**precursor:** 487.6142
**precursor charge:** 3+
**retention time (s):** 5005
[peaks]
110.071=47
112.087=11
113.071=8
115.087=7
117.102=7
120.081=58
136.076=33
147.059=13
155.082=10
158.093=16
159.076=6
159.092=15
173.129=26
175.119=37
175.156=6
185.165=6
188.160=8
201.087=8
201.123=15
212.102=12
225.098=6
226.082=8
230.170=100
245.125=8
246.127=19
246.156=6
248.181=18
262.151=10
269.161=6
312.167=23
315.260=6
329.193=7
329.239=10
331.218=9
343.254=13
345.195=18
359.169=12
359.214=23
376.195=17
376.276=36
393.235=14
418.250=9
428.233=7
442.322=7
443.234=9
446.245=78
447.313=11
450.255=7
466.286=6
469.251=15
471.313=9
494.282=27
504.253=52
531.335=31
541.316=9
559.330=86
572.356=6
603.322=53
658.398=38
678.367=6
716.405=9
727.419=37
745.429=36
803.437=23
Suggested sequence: [TMT6plex]-ESLVSLVQNSR, 0.99
Molecular formula: C59[13C]4H110N17[15N]O21
Monoisotopic mass: 1459.8197 Da
Precursor mass error: +0.7 ppm
Matched intensity: 58%
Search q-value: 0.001
Fragment assignments:
112.087 → imm. R-NH3
158.093 → y1-NH3
173.129 → int(SL-CO)
175.119 → y1
201.123 → int(SL)
230.170 → whole tag
245.125 → y2-NH3
262.151 → y2
331.218 → a1
359.169 → y3-NH3
359.214 → b1
376.195 → y3
418.250 → a2
428.233 → b2-H2O
446.245 → b2
504.253 → y4
531.335 → a3
541.316 → b3-H2O
559.330 → b3
603.322 → y5
658.398 → b4
716.405 → y6
727.419 → b5-H2O
745.429 → b5
803.437 → y7

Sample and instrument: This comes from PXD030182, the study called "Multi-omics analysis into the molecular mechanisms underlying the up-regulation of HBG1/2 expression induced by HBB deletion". Sample origin: Homo sapiens. Proteolysis: trypsin. The fragmentation method was HCD, and the measurements were made on LTQ Orbitrap.